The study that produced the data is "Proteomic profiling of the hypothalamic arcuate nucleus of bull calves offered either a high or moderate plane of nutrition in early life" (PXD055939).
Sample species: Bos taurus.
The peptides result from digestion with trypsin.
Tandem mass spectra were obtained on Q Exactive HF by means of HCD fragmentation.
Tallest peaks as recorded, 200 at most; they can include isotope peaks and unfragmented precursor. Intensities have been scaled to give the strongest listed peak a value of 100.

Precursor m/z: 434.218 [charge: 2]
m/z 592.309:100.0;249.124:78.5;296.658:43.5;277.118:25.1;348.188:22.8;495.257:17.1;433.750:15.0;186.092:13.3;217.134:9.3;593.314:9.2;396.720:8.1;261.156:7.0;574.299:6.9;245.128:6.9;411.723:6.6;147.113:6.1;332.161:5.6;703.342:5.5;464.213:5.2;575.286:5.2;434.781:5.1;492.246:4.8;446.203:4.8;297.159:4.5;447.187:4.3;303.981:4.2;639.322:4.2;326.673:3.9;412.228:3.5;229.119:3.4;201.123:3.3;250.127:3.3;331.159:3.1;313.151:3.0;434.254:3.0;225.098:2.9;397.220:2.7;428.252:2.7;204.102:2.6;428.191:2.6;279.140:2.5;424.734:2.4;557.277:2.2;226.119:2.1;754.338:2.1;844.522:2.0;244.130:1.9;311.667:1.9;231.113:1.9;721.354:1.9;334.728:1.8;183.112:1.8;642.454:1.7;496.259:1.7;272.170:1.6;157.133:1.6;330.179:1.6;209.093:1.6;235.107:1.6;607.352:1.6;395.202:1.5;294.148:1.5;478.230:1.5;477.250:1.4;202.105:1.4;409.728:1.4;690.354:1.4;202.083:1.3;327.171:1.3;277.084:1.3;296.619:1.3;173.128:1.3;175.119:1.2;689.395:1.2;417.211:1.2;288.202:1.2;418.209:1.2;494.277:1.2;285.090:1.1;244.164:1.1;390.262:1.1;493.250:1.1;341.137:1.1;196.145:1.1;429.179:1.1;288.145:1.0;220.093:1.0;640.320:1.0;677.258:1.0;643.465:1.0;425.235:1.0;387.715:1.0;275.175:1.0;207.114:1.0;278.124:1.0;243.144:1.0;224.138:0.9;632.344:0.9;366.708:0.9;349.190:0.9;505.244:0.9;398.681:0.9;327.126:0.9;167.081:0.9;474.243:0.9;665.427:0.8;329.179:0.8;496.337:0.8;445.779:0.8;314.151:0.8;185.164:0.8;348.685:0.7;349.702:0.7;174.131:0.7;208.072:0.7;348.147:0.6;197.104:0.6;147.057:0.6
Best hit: LDFPTM[Oxidation]K
Conf.: confident, 99%
Chemical formula: C39H62N8O12S
Calculated monoisotopic mass: 866.4208 Da
Explained intensity: 16%
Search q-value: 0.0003
Observed mass: 866.421 Da
Stretches of unproven order: none
What each peak is: y1 = 147.113 | y2 = 294.148 | y3 = 395.202 | y4 = 492.246 | y5 = 639.322 | y6 = 754.338 | b2 = 229.119 | b5 = 574.299 | y2-NH3 = 277.118 | y4-CH4SO = 428.252 | y4-H2O = 474.243 | a2 = 201.123 | a3 = 348.188 | y2-NH3 13C = 278.124 | a3 13C = 349.190 | y4 13C = 493.250 | y5 13C = 640.320